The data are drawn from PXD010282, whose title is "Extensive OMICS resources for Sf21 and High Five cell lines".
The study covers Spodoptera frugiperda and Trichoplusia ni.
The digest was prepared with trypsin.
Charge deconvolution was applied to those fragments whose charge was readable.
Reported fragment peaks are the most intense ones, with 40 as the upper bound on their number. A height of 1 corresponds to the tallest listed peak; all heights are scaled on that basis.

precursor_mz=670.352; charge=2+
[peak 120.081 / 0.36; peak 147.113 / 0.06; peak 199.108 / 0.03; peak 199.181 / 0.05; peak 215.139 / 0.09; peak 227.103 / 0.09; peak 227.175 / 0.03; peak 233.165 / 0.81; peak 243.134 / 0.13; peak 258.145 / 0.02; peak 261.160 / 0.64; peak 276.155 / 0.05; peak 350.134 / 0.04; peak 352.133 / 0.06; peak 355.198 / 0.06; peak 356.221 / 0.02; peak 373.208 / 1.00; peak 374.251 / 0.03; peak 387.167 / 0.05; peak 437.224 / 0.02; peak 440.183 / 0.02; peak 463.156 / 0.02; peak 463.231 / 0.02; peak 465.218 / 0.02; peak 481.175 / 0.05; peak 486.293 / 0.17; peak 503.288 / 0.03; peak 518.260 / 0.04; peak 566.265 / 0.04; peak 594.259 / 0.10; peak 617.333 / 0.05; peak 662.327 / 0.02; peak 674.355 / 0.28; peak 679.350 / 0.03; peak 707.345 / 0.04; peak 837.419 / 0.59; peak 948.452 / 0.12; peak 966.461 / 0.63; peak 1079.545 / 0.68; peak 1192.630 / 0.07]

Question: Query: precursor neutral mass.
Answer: The m/z less the proton mass (1.00728), all multiplied by 2, is 1338.689 Da.

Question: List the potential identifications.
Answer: FLIEYGMLPEK
P(correct): 0.99
Other candidates: none

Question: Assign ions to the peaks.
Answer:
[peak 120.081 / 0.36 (imm F); peak 147.113 / 0.06 (y(1)); peak 199.108 / 0.03 (int PE-CO); peak 199.181 / 0.05 (int LI-CO); peak 215.139 / 0.09 (int IE-CO); peak 227.103 / 0.09 (int PE); peak 227.175 / 0.03 (int LI); peak 233.165 / 0.81 (a(2)); peak 243.134 / 0.13 (int IE); peak 258.145 / 0.02 (y(2)-H2O); peak 261.160 / 0.64 (b(2)); peak 276.155 / 0.05 (y(2)); peak 350.134 / 0.04 (int EYG); peak 352.133 / 0.06 (int YGM); peak 355.198 / 0.06 (y(3)-H2O); peak 356.221 / 0.02 (int LIE); peak 373.208 / 1.00 (y(3)); peak 374.251 / 0.03 (unknown); peak 387.167 / 0.05 (unknown); peak 437.224 / 0.02 (unknown); peak 440.183 / 0.02 (unknown); peak 463.156 / 0.02 (unknown); peak 463.231 / 0.02 (unknown); peak 465.218 / 0.02 (int YGML); peak 481.175 / 0.05 (int EYGM); peak 486.293 / 0.17 (y(4)); peak 503.288 / 0.03 (b(4)); peak 518.260 / 0.04 (unknown); peak 566.265 / 0.04 (unknown); peak 594.259 / 0.10 (unknown); peak 617.333 / 0.05 (y(5)); peak 662.327 / 0.02 (unknown); peak 674.355 / 0.28 (y(6)); peak 679.350 / 0.03 (unknown); peak 707.345 / 0.04 (unknown); peak 837.419 / 0.59 (y(7)); peak 948.452 / 0.12 (y(8)-H2O); peak 966.461 / 0.63 (y(8)); peak 1079.545 / 0.68 (y(9)); peak 1192.630 / 0.07 (y(10))]

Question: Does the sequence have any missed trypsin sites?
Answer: There are none.

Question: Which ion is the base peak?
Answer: m/z 373.208 is labelled y(3), which refers to the last 3 residues (PEK), charge 1+.